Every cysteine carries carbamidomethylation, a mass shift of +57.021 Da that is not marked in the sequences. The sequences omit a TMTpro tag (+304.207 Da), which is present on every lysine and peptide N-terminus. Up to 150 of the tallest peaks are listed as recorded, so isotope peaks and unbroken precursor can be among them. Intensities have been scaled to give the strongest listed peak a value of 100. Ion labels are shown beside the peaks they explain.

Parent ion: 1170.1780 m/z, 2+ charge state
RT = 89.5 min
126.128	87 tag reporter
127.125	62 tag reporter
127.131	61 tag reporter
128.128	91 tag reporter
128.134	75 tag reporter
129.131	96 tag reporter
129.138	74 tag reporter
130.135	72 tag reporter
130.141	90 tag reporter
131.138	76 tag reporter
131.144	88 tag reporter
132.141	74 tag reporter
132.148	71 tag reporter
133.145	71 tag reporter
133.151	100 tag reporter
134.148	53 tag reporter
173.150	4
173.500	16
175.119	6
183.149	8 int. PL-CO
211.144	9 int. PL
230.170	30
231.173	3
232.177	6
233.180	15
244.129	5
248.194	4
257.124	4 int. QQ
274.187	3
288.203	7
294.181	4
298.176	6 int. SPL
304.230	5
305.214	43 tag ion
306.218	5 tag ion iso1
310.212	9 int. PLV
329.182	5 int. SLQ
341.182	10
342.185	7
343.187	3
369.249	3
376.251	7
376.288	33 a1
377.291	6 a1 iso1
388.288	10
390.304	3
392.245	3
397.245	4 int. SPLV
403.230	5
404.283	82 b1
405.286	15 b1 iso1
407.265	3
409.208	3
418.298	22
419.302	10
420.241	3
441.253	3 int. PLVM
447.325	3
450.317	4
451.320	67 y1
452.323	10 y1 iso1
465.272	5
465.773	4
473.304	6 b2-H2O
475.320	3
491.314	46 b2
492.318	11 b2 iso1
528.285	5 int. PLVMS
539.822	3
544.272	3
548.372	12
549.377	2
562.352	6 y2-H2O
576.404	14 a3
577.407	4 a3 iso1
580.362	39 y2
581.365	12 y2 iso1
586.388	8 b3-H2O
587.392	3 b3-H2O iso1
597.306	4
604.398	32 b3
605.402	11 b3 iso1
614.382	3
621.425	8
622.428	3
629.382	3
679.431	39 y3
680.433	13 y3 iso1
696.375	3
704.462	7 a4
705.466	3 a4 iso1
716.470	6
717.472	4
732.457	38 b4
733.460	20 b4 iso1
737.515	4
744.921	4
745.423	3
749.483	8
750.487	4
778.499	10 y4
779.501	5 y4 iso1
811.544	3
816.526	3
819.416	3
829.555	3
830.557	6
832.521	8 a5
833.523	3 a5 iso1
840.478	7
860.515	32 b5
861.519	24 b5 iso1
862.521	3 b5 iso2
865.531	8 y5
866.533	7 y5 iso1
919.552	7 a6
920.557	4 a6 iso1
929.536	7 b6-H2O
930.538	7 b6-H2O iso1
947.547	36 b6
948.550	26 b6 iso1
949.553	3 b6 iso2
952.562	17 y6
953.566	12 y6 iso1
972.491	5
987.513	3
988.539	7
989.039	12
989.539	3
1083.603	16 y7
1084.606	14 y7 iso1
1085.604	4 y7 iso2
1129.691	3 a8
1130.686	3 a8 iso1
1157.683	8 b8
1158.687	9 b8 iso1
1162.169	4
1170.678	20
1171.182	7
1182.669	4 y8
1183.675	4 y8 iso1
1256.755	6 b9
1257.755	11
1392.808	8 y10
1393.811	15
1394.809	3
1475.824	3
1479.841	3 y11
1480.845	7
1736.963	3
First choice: VSLQQSPLVMSSVVEK
Posterior probability: 0.99
Chemical formula: C91[13C]14H181N21[15N]4O31S
Explained intensity: 84%
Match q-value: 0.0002
Order taken from the database: P7-L8

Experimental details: Source species: Rattus norvegicus. Proteolysis was carried out with trypsin. Mass spectrometer Orbitrap Fusion, fragmentation HCD.